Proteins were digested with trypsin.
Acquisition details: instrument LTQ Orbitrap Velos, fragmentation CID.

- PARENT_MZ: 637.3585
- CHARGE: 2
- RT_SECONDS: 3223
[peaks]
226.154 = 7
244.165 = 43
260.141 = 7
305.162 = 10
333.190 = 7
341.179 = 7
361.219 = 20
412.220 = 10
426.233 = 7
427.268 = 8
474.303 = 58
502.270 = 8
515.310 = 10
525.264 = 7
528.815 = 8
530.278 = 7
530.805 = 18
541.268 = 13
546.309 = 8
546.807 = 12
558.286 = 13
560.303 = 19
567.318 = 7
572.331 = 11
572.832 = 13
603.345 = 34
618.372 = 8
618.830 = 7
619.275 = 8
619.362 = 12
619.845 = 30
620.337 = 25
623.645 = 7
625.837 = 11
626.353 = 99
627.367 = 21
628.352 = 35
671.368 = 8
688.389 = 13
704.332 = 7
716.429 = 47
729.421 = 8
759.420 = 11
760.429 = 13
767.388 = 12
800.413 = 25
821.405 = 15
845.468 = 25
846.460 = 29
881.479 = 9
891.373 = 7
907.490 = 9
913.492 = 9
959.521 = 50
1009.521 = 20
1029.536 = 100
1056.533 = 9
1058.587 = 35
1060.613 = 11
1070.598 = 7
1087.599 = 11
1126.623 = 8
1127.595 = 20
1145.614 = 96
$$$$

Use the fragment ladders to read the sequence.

Neutral mass 1272.702 Da (precursor m/z 637.3585, 2+).

y ladder from the C-terminus, baseline water + proton = 19.018:
y(n) 361.219: +342.201 = a gap that this step does not resolve
y(n) 474.303: +113.084 = L/I
y(n) 603.345: +129.042 = E
y(n) 716.429: +113.084 = L/I
y(n) 845.468: +129.039 = E
y(n) 959.521: +114.053 = N
y(n) 1058.587: +99.066 = V
y(n) 1145.614: +87.027 = S
From the last y ion to the whole peptide (MH+): 128.10 = K

Here is the b series, read from the N-terminus and starting from a proton (1.007):
b(n) 558.286: +557.279 = a gap that this step does not resolve
b(n) 671.368: +113.082 = L/I
b(n) 800.413: +129.045 = E
b(n) 913.492: +113.079 = L/I
What is left from the last b ion to MH+ less water: 342.21 = a gap that this step does not resolve

These singly charged ions give only part of the sequence: KSVNELEL(342.201 Da). Any L could be I.

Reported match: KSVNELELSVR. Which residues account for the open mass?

342.201 = SVR (calculated 342.202)
The peptide's calculated mass is 1272.704 Da.

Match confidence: near certain
What each peak is: {"y3": 361.22, "y4": 474.30, "y5": 603.35, "y6": 716.43, "y7": 845.47, "y8": 959.52, "y9": 1058.59, "y10": 1145.61, "b5": 558.29, "b6": 671.37, "b7": 800.41, "b8": 913.49, "y10-H2O": 1127.60, "b4-NH3": 412.22, "precursor-H2O++": 628.35}